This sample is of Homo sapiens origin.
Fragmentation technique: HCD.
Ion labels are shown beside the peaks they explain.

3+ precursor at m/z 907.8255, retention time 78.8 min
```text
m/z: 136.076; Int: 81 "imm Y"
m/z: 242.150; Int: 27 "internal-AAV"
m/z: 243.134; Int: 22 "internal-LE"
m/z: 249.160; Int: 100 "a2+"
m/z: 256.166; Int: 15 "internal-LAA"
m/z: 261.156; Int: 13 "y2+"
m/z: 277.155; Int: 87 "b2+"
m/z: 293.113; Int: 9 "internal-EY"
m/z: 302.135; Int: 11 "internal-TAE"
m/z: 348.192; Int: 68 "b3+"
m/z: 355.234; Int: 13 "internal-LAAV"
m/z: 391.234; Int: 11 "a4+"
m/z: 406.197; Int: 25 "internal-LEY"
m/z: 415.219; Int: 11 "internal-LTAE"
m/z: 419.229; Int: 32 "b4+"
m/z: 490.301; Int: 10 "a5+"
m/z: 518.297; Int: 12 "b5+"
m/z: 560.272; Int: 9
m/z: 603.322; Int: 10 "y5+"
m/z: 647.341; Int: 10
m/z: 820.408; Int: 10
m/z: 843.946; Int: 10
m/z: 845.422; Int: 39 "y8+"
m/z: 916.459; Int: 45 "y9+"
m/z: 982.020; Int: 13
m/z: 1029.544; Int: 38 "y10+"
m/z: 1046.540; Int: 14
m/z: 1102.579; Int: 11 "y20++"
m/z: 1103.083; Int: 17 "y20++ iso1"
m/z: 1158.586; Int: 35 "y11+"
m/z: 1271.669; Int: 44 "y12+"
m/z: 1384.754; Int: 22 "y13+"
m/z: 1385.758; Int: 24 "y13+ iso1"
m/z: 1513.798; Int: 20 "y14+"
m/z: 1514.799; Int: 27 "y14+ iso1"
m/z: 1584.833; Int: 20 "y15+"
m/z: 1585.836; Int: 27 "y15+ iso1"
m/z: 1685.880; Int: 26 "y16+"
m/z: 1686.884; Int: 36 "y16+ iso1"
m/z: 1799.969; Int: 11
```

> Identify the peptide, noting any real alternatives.
YLAAVLEYLTAEILELAGNAARDNK
How sure: 99%
Could also be: none in contention

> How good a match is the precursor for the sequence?
Calc. m/z 907.8201, error +5.9 ppm.

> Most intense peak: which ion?
The peak at m/z 249.160 is the ion a2+, which here means the first 2 residues (YL), charge 1+, minus CO.

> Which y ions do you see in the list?
y2, y5, y8, y9, y10, y11, y12, y13, y14, y15, y16 and y20.